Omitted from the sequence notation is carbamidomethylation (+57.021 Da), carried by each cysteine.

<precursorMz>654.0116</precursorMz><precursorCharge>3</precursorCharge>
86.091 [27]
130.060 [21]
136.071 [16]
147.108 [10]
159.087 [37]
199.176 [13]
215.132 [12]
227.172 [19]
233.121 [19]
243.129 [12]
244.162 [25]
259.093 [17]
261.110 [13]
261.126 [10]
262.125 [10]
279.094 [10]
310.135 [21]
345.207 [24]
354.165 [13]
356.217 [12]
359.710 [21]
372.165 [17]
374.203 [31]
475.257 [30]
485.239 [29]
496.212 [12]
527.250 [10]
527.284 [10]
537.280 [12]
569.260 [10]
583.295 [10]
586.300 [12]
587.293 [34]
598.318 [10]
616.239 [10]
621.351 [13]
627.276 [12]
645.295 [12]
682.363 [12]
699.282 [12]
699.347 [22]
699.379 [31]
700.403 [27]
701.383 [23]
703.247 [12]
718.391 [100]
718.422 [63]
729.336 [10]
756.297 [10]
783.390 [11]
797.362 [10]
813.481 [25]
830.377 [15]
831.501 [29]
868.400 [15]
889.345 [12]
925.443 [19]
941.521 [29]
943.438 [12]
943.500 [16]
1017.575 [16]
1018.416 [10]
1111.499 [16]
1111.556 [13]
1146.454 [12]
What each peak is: b2 at 227.172 | y2 at 244.162 | y3 at 345.207 | b3 at 356.217 | y6^2+ at 359.710 | internal PYLT at 475.257 | y5 at 621.351 | y6-H2O at 700.403 | y6-NH3 at 701.383 | y6 at 718.422 | y7-H2O at 813.481 | y7 at 831.501 | b8-H2O at 925.443 | y8 at 1017.575
Ranked matches:
1) LLEELEDTWLPYLTPK, probability 99%
Modifications: none; Theoretical neutral mass: 1959.0241 Da; Matched intensity: 29%; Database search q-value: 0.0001; Protein match: Alpha-ketoglutarate-dependent dioxygenase FTO (FTO, Q9C0B1)

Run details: Sampled organism(s): Homo sapiens. The sample: strain: 201B7 induced pluripotent stem cell line (passage 32); material: cell lysate tryptic digest. Proteins were proteolysed with trypsin. Mass spectrometer: TripleTOF 5600.